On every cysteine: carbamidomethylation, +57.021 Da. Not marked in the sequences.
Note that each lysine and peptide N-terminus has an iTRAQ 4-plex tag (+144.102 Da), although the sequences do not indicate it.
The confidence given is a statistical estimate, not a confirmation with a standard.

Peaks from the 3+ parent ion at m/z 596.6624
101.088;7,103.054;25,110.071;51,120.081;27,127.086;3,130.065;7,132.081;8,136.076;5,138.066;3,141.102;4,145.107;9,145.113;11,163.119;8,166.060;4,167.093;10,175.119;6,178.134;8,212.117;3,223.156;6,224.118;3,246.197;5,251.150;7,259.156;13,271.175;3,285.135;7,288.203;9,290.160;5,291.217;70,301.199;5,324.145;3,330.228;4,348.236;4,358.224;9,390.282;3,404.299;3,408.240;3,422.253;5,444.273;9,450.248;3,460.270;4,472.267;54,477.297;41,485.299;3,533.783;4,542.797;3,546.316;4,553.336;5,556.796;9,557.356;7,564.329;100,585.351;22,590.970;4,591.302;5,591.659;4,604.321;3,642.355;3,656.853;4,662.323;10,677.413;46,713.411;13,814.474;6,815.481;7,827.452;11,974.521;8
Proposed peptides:
1. NVNIQNFHISWK (firm)
Elemental formula: C77[13C]6H126N22[15N]2O20; Matched intensity: 69%; Backbone bonds with an ion: 11 of 11; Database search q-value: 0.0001; Precursor neutral mass: 1786.965 Da
Interpreted peaks: y3+ = 564.329 | y1+ = 291.217 | b3+ = 472.267 | immonium H = 110.071 | y4+ = 677.413 | y2+ = 477.297 | immonium F = 120.081 | b4+ = 585.351 | b1+ = 259.156 | b5+ = 713.411 | b6+ = 827.452 | a3+ = 444.273 | b2+ = 358.224 | b7+ = 974.521 | a4+ = 557.356 | int HI = 251.150 | int FH = 285.135 | int HI-CO = 223.156 | y5+ = 814.474 | y3-H2O+ = 546.316 | y2-NH3+ = 460.270 | a2+ = 330.228 | b9-NH3++ = 604.321

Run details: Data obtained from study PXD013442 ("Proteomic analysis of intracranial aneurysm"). Source organism: Homo sapiens. Sample conditions: material: brain vessel tissue; groups in itraq mix: control and three intracranial aneurysm subgroups (pooled). Cleaved with trypsin. Instrument used: LTQ Orbitrap. Fragmentation used: HCD.